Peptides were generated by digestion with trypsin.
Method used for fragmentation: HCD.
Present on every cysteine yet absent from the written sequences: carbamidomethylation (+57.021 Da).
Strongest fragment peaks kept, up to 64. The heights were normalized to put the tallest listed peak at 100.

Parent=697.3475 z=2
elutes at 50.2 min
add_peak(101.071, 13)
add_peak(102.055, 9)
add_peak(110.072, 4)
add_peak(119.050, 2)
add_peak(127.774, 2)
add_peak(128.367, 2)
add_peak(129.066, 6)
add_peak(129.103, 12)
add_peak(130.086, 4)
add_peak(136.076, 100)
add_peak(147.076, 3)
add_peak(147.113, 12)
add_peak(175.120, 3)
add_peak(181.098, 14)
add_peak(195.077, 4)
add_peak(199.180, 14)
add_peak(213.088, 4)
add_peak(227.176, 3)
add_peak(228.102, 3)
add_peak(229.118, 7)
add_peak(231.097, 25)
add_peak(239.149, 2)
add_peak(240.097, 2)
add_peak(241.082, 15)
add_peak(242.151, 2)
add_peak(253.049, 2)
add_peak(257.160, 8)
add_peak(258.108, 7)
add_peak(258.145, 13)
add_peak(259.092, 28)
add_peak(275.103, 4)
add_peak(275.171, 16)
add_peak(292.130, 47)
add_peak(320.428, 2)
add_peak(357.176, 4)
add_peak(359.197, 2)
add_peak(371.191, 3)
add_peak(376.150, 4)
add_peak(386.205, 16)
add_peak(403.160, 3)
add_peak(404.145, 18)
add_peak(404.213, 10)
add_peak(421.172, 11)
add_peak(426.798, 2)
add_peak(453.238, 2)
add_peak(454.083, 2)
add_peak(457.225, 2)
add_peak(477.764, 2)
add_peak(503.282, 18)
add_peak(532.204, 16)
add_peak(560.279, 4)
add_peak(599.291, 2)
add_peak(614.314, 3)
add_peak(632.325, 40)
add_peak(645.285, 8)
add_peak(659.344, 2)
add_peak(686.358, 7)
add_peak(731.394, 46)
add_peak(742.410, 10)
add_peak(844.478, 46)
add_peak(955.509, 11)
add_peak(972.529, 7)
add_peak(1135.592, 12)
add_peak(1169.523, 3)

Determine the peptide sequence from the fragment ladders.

The precursor appears at m/z 697.3475 with charge 2+; its neutral mass is 1392.680 Da.

y ions: C-terminus first, starting mass water plus a proton (19.018):
y1 147.113: +128.095 = K
y2 275.171: +128.058 = Q
y3 404.213: +129.042 = E
y4 503.282: +99.069 = V
y5 632.325: +129.043 = tentatively E
y6 731.394: +99.069 = V
y7 844.478: +113.084 = L/I
y8 972.529: +128.051 = Q
y9 1135.592: +163.063 = Y
Gap from the last y ion to MH+: 258.10 = tentatively E + E

From these steps alone: <258.10>YQLV<129.043>VEQK. L = Leu or Ile.

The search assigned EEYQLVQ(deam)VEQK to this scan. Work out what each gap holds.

- EE: calculated 258.085, observed 258.10
- Q(deam): calculated 129.043, observed 129.043
Its calculated mass is 1392.677 Da, and the precursor gives 1392.680.

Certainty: very high
Peak identities: imm. Q at 101.071; a1 at 102.055; y1-H2O at 129.103; y1-NH3 at 130.086; imm. Y at 136.076; y1 at 147.113; int(VQ(deam)) at 229.118; a2 at 231.097; int(EQ-H2O) at 240.097; b2-H2O at 241.082; int(QL) at 242.151; y2-H2O at 257.160; int(EQ) at 258.108; y2-NH3 at 258.145; b2 at 259.092; y2 at 275.171; int(YQ) at 292.130; int(VEQ) at 357.176; y3-H2O at 386.205; int(EYQ-H2O) at 403.160; b3-H2O at 404.145; y3 at 404.213; int(EYQ) at 421.172; y8-H2O++ at 477.764; y4 at 503.282; b4-H2O at 532.204; y5-H2O at 614.314; y5 at 632.325; b5-H2O at 645.285; y6 at 731.394; y7 at 844.478; y8-NH3 at 955.509; y8 at 972.529; y9 at 1135.592